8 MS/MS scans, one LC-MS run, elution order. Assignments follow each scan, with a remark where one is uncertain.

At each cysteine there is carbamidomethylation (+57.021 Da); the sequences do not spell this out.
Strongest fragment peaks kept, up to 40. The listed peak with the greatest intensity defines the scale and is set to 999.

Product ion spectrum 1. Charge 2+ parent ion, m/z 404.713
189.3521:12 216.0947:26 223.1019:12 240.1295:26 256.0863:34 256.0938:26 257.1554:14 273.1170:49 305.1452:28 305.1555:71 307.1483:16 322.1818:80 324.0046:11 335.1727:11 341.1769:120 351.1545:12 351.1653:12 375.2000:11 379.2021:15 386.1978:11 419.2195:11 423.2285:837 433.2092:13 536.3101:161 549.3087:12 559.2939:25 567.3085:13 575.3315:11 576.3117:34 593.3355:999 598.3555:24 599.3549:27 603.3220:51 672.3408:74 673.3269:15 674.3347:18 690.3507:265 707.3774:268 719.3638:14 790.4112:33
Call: TNGITFR (99%)
Elemental formula: C35H57N11O11 | Calculated mass: 807.4239 Da | Explained intensity: 81% | Order taken from the database: F6-R7
Peak annotations:
189.3521 12 ?
216.0947 26 b2
223.1019 12 ?
240.1295 26 ?
256.0863 34 ?
256.0938 26 b3-NH3
257.1554 14 ?
273.1170 49 b3
305.1452 28 ?
305.1555 71 y2-NH3
307.1483 16 ?
322.1818 80 y2
324.0046 11 ?
335.1727 11 ?
341.1769 120 ?
351.1545 12 ?
351.1653 12 ?
375.2000 11 ?
379.2021 15 ?
386.1978 11 b4
419.2195 11 internal-GITF
423.2285 837 y3
433.2092 13 ?
536.3101 161 y4
549.3087 12 ?
559.2939 25 ?
567.3085 13 ?
575.3315 11 ?
576.3117 34 y5-NH3
593.3355 999 y5
598.3555 24 ?
599.3549 27 ?
603.3220 51 ?
672.3408 74 ?
673.3269 15 ?
674.3347 18 ?
690.3507 265 y6-NH3
707.3774 268 y6
719.3638 14 ?
790.4112 33 ?

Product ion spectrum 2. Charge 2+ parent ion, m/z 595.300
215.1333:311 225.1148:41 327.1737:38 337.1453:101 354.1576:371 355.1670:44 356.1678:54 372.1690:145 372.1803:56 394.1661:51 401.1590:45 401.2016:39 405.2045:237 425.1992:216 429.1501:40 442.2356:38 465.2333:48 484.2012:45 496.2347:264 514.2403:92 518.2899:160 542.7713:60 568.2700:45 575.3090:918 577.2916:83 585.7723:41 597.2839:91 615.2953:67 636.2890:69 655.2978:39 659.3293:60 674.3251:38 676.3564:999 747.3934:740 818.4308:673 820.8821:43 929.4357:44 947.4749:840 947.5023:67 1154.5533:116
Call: EIEAATGIETR (99%)
Elemental formula: C49H84N14O20 | Calculated mass: 1188.5986 Da | Explained intensity: 75% | Order taken from the database: E1-I2, E9-R11
Peak annotations:
215.1333 311 ?
225.1148 41 ?
327.1737 38 ?
337.1453 101 ?
354.1576 371 ?
355.1670 44 ?
356.1678 54 ?
372.1690 145 b3
372.1803 56 ?
394.1661 51 ?
401.1590 45 ?
401.2016 39 y8-NH3++
405.2045 237 y3
425.1992 216 b4-H2O
429.1501 40 ?
442.2356 38 ?
465.2333 48 y9-H2O++
484.2012 45 ?
496.2347 264 b5-H2O
514.2403 92 b5
518.2899 160 y4
542.7713 60 ?
568.2700 45 ?
575.3090 918 y5
577.2916 83 ?
585.7723 41 ?
597.2839 91 b6-H2O
615.2953 67 b6
636.2890 69 ?
655.2978 39 ?
659.3293 60 y6-NH3
674.3251 38 ?
676.3564 999 y6
747.3934 740 y7
818.4308 673 y8
820.8821 43 ?
929.4357 44 ?
947.4749 840 y9
947.5023 67 ?
1154.5533 116 ?

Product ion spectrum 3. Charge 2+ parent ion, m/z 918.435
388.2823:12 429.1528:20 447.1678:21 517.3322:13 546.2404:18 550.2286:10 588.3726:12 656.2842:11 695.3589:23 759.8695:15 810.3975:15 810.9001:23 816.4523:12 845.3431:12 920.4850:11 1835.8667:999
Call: SETEVTDEEVEAEIKK (90%)
Elemental formula: C76H126N18O34 | Calculated mass: 1834.8684 Da | Explained intensity: 93% | Order taken from the database: S1-E2, T6-E11, E13-K16
Peak annotations:
388.2823 12 ?
429.1528 20 ?
447.1678 21 b4
517.3322 13 y4
546.2404 18 b5
550.2286 10 ?
588.3726 12 y5
656.2842 11 ?
695.3589 23 y12++
759.8695 15 y13++
810.3975 15 y14++
810.9001 23 y14++ iso1
816.4523 12 ?
845.3431 12 ?
920.4850 11 ?
1835.8667 999 prec

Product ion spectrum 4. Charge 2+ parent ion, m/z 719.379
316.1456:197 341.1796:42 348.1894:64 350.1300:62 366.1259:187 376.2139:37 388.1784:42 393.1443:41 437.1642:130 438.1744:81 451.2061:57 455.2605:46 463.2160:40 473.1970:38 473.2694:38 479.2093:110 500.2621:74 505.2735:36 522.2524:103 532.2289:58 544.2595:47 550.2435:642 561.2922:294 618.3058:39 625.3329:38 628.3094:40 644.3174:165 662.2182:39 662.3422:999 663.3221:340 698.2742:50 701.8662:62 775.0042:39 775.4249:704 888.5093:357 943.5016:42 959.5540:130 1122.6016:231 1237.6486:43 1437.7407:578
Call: LSDYAILTGQTQK (99%)
Elemental formula: C63H104N16O22 | Calculated mass: 1436.7511 Da | Explained intensity: 87% | Order taken from the database: L1-S2, G9-Q10, T11-K13
Peak annotations:
316.1456 197 b3
341.1796 42 ?
348.1894 64 internal-YAI
350.1300 62 internal-DYA
366.1259 187 internal-SDY
376.2139 37 y3
388.1784 42 internal-TGQT
393.1443 41 ?
437.1642 130 internal-SDYA
438.1744 81 ?
451.2061 57 ?
455.2605 46 ?
463.2160 40 internal-DYAI
473.1970 38 ?
473.2694 38 ?
479.2093 110 b4
500.2621 74 ?
505.2735 36 ?
522.2524 103 a5
532.2289 58 b5-H2O
544.2595 47 y5-NH3
550.2435 642 b5
561.2922 294 y5
618.3058 39 ?
625.3329 38 ?
628.3094 40 ?
644.3174 165 y6-H2O
662.2182 39 ?
662.3422 999 y6
663.3221 340 b6
698.2742 50 ?
701.8662 62 ?
775.0042 39 ?
775.4249 704 y7
888.5093 357 y8
943.5016 42 ?
959.5540 130 y9
1122.6016 231 y10
1237.6486 43 y11
1437.7407 578 prec

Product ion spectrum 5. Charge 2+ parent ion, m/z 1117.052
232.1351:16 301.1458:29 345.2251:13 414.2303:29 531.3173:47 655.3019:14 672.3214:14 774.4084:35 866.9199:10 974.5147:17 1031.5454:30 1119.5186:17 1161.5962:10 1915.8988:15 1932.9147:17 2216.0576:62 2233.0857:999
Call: NSVISNGCQIEGTVENSVIGR (90%)
Elemental formula: C90H153N29O35S | Calculated mass: 2232.0805 Da | Explained intensity: 21% | Order taken from the database: N1-V3, N6-G7, C8-E11, T13-V14, E15-N16, S17-V18, G20-R21
Peak annotations:
232.1351 16 y2
301.1458 29 b3
345.2251 13 y3
414.2303 29 b4
531.3173 47 y5
655.3019 14 b7-NH3
672.3214 14 b7
774.4084 35 y7
866.9199 10 y16++
974.5147 17 y9
1031.5454 30 y10
1119.5186 17 ?
1161.5962 10 ?
1915.8988 15 y18-NH3
1932.9147 17 y18
2216.0576 62 ?
2233.0857 999 ?

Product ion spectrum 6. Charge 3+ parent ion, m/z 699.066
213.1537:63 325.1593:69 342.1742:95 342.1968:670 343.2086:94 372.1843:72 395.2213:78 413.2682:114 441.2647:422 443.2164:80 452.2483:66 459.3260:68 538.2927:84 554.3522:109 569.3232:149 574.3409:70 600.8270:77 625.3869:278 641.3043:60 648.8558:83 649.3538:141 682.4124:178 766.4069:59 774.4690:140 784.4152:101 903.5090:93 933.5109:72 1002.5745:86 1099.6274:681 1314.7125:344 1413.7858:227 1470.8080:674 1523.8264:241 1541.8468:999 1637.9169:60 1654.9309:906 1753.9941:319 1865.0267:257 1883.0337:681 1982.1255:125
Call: LVEVIAGVNTPVETVDAIKK (99%)
Elemental formula: C94H163N23O30 | Calculated mass: 2094.1936 Da | Explained intensity: 87% | Order taken from the database: N9-T10, T14-D16, A17-K20
Peak annotations:
213.1537 63 ?
325.1593 69 ?
342.1742 95 internal-AGVN
342.1968 670 b3
343.2086 94 ?
372.1843 72 internal-GVNT
395.2213 78 ?
413.2682 114 ?
441.2647 422 b4
443.2164 80 ?
452.2483 66 ?
459.3260 68 y4
538.2927 84 ?
554.3522 109 b5
569.3232 149 ?
574.3409 70 ?
600.8270 77 ?
625.3869 278 b6
641.3043 60 ?
648.8558 83 y12-H2O++
649.3538 141 y12-NH3++
682.4124 178 b7
766.4069 59 ?
774.4690 140 y7
784.4152 101 ?
903.5090 93 y8
933.5109 72 y18-NH3++
1002.5745 86 y9
1099.6274 681 y10
1314.7125 344 y12
1413.7858 227 y13
1470.8080 674 y14
1523.8264 241 y15-H2O
1541.8468 999 y15
1637.9169 60 y16-NH3
1654.9309 906 y16
1753.9941 319 y17
1865.0267 257 y18-H2O
1883.0337 681 y18
1982.1255 125 y19

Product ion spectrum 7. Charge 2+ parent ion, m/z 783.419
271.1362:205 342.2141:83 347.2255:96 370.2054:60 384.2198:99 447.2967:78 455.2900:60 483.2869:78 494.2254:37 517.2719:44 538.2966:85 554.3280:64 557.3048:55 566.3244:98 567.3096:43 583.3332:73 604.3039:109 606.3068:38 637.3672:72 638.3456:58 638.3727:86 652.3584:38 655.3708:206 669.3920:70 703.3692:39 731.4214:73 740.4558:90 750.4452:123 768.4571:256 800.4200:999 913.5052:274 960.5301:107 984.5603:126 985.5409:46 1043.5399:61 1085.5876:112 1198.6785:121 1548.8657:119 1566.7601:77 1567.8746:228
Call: ISYELTQDGLVISK (60%)
Peak annotations:
271.1362 205 ?
342.2141 83 ?
347.2255 96 y3
370.2054 60 ?
384.2198 99 ?
447.2967 78 ?
455.2900 60 ?
483.2869 78 ?
494.2254 37 ?
517.2719 44 ?
538.2966 85 ?
554.3280 64 ?
557.3048 55 ?
566.3244 98 ?
567.3096 43 ?
583.3332 73 ?
604.3039 109 ?
606.3068 38 b5
637.3672 72 ?
638.3456 58 ?
638.3727 86 ?
652.3584 38 ?
655.3708 206 ?
669.3920 70 ?
703.3692 39 ?
731.4214 73 y7
740.4558 90 ?
750.4452 123 ?
768.4571 256 ?
800.4200 999 ?
913.5052 274 ?
960.5301 107 y9
984.5603 126 ?
985.5409 46 ?
1043.5399 61 ?
1085.5876 112 ?
1198.6785 121 ?
1548.8657 119 ?
1566.7601 77 ?
1567.8746 228 ?

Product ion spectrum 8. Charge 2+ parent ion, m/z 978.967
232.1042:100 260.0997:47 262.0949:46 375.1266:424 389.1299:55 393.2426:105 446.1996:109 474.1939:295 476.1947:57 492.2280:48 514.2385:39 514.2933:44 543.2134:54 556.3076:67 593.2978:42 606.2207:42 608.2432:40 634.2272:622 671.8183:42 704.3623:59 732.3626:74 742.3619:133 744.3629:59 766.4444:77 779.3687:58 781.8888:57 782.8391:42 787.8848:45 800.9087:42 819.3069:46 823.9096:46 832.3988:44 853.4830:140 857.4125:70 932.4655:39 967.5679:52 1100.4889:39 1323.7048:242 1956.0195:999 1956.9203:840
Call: CVDVCPMELSPLYFVK (90%)
Elemental formula: C88H137N19O25S3 | Calculated mass: 1955.9195 Da | Explained intensity: 58% | Order taken from the database: C1-V2, P6-L9, P11-L12, F14-K16
Peak annotations:
232.1042 100 ?
260.0997 47 b2
262.0949 46 ?
375.1266 424 b3
389.1299 55 internal-CPM
393.2426 105 y3
446.1996 109 a4
474.1939 295 b4
476.1947 57 ?
492.2280 48 ?
514.2385 39 ?
514.2933 44 ?
543.2134 54 ?
556.3076 67 y4
593.2978 42 ?
606.2207 42 ?
608.2432 40 ?
634.2272 622 b5
671.8183 42 ?
704.3623 59 ?
732.3626 74 ?
742.3619 133 y12++
744.3629 59 ?
766.4444 77 y6
779.3687 58 ?
781.8888 57 ?
782.8391 42 ?
787.8848 45 ?
800.9087 42 ?
819.3069 46 ?
823.9096 46 ?
832.3988 44 ?
853.4830 140 y7
857.4125 70 ?
932.4655 39 ?
967.5679 52 ?
1100.4889 39 ?
1323.7048 242 y11
1956.0195 999 ?
1956.9203 840 prec

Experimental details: For digestion, trypsin was used.